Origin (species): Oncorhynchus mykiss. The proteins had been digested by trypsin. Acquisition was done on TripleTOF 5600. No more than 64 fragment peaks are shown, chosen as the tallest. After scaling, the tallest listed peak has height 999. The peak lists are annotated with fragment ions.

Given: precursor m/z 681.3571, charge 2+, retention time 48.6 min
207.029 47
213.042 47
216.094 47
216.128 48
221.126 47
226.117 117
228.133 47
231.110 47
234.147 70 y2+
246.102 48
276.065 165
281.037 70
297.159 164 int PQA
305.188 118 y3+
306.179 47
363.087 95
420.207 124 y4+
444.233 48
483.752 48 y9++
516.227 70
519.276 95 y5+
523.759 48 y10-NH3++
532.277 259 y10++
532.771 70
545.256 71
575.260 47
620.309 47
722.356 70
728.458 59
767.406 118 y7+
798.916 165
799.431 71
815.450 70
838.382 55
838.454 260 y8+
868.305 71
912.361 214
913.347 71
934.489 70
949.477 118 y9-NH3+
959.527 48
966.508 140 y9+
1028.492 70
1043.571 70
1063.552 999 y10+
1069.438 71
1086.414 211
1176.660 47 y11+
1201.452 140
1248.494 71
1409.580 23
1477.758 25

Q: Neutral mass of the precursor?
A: M = (m/z − 1.00728) × 2 = 1360.700 Da.

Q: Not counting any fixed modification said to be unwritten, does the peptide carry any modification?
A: No reportable modification.

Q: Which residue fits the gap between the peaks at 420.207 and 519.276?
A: The gap is 99.069, which matches valine (V), residue mass 99.068.

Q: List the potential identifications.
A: ANIPQAFTVDASK, probability 99%

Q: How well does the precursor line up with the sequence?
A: That is an error of +0.7 ppm, since the calculated m/z is 681.3566.

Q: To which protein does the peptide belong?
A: Filamin A (flna, A0A8C7P4Z3), residues 1395 to 1407; the same sequence is also encoded elsewhere (other genes: 1).